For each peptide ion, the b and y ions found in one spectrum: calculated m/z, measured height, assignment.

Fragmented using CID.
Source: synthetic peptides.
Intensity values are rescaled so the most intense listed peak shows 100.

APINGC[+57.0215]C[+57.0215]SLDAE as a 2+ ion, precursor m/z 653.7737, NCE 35
219.10	14.8 "y2+"
282.18	15.8 "b3+"
334.12	16.9 "y3+"
396.22	6.0 "b4+"
447.21	5.7 "y4+"
453.25	4.1 "b5+"
534.24	11.4 "y5+"
613.28	35.4 "b6+"
694.27	13.7 "y6+"
773.31	20.0 "b7+"
854.30	2.8 "y7+"
860.34	17.2 "b8+"
911.32	6.3 "y8+"
973.42	72.6 "b9+"
1025.37	30.8 "y9+"
1088.45	64.2 "b10+"
1159.49	100.0 "b11+"

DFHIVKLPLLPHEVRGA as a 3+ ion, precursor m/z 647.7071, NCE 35
257.13	1.6 "b4++"
263.10	1.5 "b2+"
266.15	0.3 "y5++"
303.18	4.1 "y3+"
334.68	21.0 "y6++"
383.20	60.7 "y7++"
400.16	29.4 "b3+"
402.25	14.0 "y4+"
427.25	5.0 "b7++"
439.75	8.6 "y8++"
475.78	5.3 "b8++"
496.29	4.1 "y9++"
513.25	24.6 "b4+"
531.29	29.0 "y5+"
532.32	28.0 "b9++"
544.81	26.2 "y10++"
588.86	44.1 "b10++"
601.36	16.6 "y11++"
612.31	42.8 "b5+"
637.39	5.9 "b11++"
665.40	14.4 "y12++"
668.35	15.4 "y6+"
705.92	5.0 "b12++"
714.94	59.3 "y13++"
740.41	10.4 "b6+"
765.40	100.0 "y7+"
770.44	7.5 "b13++"
771.48	18.0 "y14++"
840.01	8.9 "y15++"
853.49	10.8 "b7+"
878.48	12.5 "y8+"
898.02	2.9 "b15++"
913.54	2.5 "y16++"
926.53	12.8 "b16++"
950.55	4.7 "b8+"
991.57	3.9 "y9+"
1063.63	4.6 "b9+"
1088.62	15.2 "y10+"
1176.71	20.9 "b10+"
1201.71	1.2 "y11+"
1273.77	0.1 "b11+"
1329.80	0.4 "y12+"
1428.87	0.2 "y13+"

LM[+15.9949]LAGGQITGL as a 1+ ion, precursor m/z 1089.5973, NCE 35
374.21	1.3 "b3+"
403.26	2.2 "y4+"
445.25	3.9 "b4+"
502.27	3.9 "b5+"
531.31	4.7 "y5+"
559.29	6.7 "b6+"
588.34	4.7 "y6+"
645.36	19.4 "y7+"
687.35	45.8 "b7+"
716.39	20.3 "y8+"
800.43	100.0 "b8+"
829.48	43.1 "y9+"
901.48	77.8 "b9+"
958.50	40.0 "b10+"
976.51	7.2 "y10+"

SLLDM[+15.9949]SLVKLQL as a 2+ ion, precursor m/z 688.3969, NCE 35
201.12	1.1 "b2+"
260.16	7.8 "y2+"
314.21	2.3 "b3+"
357.25	0.5 "y6++"
373.24	11.3 "y3+"
429.23	2.6 "b4+"
474.28	0.4 "y8++"
501.34	48.9 "y4+"
502.28	20.9 "b9++"
531.80	1.1 "y9++"
558.82	17.3 "b10++"
576.27	4.7 "b5+"
588.34	8.6 "y10++"
600.41	20.3 "y5+"
622.85	100.0 "b11++"
644.88	0.8 "y11++"
663.30	2.7 "b6+"
713.49	4.5 "y6+"
776.39	9.5 "b7+"
800.52	6.6 "y7+"
875.45	43.3 "b8+"
947.56	4.9 "y8+"
1003.55	24.3 "b9+"
1062.59	7.1 "y9+"
1116.63	40.3 "b10+"
1175.67	1.8 "y10+"
1244.69	1.4 "b11+"